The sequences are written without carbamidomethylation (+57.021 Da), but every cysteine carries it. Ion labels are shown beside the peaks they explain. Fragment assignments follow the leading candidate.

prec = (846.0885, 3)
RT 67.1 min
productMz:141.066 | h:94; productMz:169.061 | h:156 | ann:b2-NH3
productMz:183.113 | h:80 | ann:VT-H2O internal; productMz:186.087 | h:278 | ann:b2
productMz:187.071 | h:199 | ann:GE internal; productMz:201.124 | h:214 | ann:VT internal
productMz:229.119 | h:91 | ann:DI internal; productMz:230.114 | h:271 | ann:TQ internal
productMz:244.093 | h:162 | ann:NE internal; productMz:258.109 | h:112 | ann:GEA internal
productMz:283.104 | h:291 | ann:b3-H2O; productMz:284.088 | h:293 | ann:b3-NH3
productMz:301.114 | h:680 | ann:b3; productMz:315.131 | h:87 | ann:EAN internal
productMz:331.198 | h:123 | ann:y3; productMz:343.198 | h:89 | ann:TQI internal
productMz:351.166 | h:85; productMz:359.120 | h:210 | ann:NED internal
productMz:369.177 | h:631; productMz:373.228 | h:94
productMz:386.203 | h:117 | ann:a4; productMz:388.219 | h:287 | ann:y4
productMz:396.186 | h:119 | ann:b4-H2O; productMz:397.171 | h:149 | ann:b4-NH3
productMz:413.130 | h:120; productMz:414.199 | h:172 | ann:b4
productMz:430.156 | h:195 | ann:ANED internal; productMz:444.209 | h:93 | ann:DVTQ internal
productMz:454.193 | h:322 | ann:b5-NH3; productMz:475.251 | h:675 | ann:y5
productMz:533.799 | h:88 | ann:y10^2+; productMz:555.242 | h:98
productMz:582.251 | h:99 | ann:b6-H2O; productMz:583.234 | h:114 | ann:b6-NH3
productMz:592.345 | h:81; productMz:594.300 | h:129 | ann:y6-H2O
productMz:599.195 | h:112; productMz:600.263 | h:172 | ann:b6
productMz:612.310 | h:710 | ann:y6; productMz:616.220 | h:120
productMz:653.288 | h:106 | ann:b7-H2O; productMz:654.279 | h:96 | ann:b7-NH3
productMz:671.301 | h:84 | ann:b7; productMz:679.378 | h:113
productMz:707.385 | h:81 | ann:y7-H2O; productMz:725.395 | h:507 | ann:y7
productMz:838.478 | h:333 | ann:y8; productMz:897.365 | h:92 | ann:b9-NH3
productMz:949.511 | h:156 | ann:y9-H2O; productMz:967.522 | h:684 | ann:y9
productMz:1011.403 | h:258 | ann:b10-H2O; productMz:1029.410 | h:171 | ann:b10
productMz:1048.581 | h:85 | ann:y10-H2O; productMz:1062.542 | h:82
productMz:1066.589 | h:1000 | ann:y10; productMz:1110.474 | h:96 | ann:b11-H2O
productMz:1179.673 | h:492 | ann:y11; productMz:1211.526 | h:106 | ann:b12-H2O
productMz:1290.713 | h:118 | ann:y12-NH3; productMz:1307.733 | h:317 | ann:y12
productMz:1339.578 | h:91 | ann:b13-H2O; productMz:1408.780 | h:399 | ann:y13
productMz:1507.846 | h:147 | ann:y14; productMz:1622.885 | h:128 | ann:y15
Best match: QGDIGEANEDVTQIVEILHSGPSK [99%]
Formula: C107H174N30O41; Calculated monoisotopic mass: 2535.2453 Da; Precursor mass error: -0.6 ppm; Intensity explained: 88%; Cleavages seen: 18 of 23; Source protein: ATP-dependent RNA helicase DDX42 (DDX42, Q86XP3); Location: 461-484; Order not fixed by the main ion series: Q1-G2, G5-E6, N8-E9, P22-K24

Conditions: The sample derives from Homo sapiens. Fragmentation technique: HCD.